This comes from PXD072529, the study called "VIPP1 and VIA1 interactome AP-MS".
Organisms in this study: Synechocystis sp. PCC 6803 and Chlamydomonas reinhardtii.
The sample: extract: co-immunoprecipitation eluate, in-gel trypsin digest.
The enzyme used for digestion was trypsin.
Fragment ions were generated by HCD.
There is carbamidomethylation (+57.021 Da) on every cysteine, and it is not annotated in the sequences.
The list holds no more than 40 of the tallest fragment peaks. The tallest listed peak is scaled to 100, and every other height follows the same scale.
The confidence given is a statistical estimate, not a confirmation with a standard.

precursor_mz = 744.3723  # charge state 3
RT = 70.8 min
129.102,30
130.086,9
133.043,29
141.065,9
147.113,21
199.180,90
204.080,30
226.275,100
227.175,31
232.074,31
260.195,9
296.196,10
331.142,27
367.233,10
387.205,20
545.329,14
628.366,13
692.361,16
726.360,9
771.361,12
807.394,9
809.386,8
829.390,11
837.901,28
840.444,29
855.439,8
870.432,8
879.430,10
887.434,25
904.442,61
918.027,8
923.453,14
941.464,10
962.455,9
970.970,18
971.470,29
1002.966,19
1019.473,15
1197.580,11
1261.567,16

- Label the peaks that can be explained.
  147.113: y1 | 260.195: y2 | 545.329: y5 | 692.361: y6 | 807.394: y7 | 904.442: y8 | 1019.473: y9 | 1261.567: y11 | 809.386: y14^2 | 837.901: y15^2 | 887.434: y16^2 | 1002.966: y18^2 | 227.175: b2 | 387.205: b3 | 129.102: y1-H2O | 130.086: y1-NH3 | 628.366: y6-CH4SO | 840.444: y8-CH4SO | 829.390: y15-NH3^2 | 855.439: y16-CH4SO^2 | 970.970: y18-CH4SO^2 | 199.180: a2 | 204.080: int(CA-CO) | 232.074: int(CA) | 331.142: int(CAV) | 133.043: imm C(cam) | 971.470: y18-CH4SO^2+i

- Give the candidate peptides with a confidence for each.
  1. LICAVGDKINQDPDM(ox)GDLLK 99%

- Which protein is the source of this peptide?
  Alpha-1,4 glucan phosphorylase (CHLRE_12g552200v5, A8IYK1, Chlamydomonas reinhardtii), residues 791 to 810; it is shared, with other genes numbering 1.